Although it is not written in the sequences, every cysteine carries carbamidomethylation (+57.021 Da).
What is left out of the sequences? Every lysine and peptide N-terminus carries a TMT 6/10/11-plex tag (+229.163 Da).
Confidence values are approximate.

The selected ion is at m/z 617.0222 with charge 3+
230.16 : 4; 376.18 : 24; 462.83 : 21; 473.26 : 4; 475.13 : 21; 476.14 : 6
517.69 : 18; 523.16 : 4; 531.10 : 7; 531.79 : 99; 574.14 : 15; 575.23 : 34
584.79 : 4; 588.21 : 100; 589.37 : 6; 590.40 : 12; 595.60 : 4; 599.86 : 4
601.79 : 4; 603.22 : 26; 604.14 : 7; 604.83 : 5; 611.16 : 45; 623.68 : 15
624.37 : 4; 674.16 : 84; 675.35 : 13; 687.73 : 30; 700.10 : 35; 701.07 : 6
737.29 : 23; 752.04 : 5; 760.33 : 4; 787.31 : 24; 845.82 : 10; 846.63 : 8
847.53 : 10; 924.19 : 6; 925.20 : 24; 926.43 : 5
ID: MNPQPQHIAQVK
ID confidence: 0.99
Modified residues: only the fixed ones; Formula: C76[13C]8H139N21[15N]2O21S; Calculated monoisotopic mass: 1848.0446 Da; Mass error: +0.1 ppm; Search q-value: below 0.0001; Source protein: Mast/stem cell growth factor receptor Kit (Kit, P05532); Organism: Mus musculus; Neutral mass: 1848.045 Da; Order not shown by the fragments: M1-Q4, P5-Q6, Q10-V11
Peak labels: 376.18 [y1]; 603.22 [y3]; 674.16 [y4]; 787.31 [y5]; 924.19 [y6]; 462.83 [y6++]; 575.23 [y8++]; 700.10 [b4]; 925.20 [b6]; 531.79 [b7++]; 588.21 [b8++]; 623.68 [b9++]; 737.29 [b11++]; 475.13 [y2 or b2]; 687.73 [y10++ or b10++]; 611.16 [p-H2O+++]; 604.14 [y3 isotope]; 675.35 [y4 isotope]; 701.07 [b4 isotope]

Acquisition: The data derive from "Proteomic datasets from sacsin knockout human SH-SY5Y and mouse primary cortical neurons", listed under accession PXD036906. Species: Mus musculus. Protein digestion was performed with trypsin. Dissociation method: CID. Fragments were measured at unit resolution, so match them within 0.5 m/z.